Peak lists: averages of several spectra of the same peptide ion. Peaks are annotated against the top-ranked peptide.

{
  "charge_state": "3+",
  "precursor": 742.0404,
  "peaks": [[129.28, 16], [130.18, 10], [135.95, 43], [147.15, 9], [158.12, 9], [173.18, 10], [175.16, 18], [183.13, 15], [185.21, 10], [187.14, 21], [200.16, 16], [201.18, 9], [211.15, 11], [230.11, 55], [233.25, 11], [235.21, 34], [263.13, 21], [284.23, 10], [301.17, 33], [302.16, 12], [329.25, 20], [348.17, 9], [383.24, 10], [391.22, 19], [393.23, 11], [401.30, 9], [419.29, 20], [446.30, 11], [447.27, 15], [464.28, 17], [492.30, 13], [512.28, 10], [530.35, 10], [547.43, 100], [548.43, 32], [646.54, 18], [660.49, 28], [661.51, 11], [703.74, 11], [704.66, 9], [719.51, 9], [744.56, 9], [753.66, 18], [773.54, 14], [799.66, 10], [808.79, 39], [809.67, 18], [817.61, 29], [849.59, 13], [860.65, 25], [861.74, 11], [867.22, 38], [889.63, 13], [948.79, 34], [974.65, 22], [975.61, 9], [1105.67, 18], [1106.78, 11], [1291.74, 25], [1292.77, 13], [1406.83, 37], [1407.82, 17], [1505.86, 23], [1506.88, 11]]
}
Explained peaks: immonium Y (135.95), y1 (147.15), b3 (230.11), a4 (301.17), b4 (329.25), b5 (492.30), y4-NH3 (530.35), y4 (547.43), y4 M+1 (548.43), y11^2 (646.54), y5 (660.49), y5 M+1 (661.51), b7 (719.51), y13-H2O^2 (744.56), y13^2 (753.66), y6 (773.54), y14^2 (817.61), y7 (860.65), y7 M+1 (861.74), y15^2 (867.22), y16^2 (948.79), y8 (974.65), y8 M+1 (975.61), y9 (1105.67), y9 M+1 (1106.78), y11 (1291.74), y11 M+1 (1292.77), y12 (1406.83), y12 M+1 (1407.82), y13 (1505.86), y13 M+1 (1506.88)
ID: GGDVYVQVDGEMNSLLPFRK
Reliability: firm, 99%
Modifications: none
Formula: C98H154N26O31S
Intensity explained: 61%
Residues whose order the peaks leave open: G1-D3, G10-E11, P17-R19

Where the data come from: The biological source of the sample is Zea mays. The method of fragmentation was HCD. Fragments were measured at unit resolution, so match them within 0.5 m/z.